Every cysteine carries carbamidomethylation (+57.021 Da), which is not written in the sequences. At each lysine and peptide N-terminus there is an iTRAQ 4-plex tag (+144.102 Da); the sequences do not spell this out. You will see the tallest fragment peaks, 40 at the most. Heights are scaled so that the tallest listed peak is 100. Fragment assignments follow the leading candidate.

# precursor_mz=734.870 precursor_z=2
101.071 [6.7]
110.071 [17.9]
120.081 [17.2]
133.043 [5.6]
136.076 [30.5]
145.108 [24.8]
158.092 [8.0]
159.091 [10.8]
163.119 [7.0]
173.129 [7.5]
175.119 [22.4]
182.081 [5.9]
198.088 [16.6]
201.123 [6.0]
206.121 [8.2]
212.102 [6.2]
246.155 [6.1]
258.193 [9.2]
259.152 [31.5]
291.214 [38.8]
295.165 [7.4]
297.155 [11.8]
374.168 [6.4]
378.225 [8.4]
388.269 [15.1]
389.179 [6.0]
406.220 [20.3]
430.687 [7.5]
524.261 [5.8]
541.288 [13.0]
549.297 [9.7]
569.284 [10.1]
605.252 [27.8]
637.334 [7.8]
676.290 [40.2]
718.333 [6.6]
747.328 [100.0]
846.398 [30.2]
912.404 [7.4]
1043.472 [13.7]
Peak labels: 182.08 [y1], 295.17 [y2], 389.18 [b2], 605.25 [b4], 676.29 [b5], 747.33 [b6], 846.40 [b7], 1043.47 [b9-H2O], 246.16 [a1], 173.13 [internal SI-CO], 201.12 [internal SI], 101.07 [imm Q], 136.08 [imm Y], 145.11 [tag ion]
Assignment: EDTDAAVQSILY (confidence 0.99)
Molecular formula: C61[13C]3H101N14[15N]O24 | Calculated monoisotopic mass: 1467.7215 Da | Bond coverage: 7 of 11 | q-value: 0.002 | Observed mass: 1467.725 Da

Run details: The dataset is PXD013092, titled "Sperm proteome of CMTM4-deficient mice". The sample originates from Mus musculus. Sample conditions: material: sperm; itraq mix: Cmtm4 knockout and wild type. Enzyme used for proteolysis: trypsin. MS instrument: Q Exactive.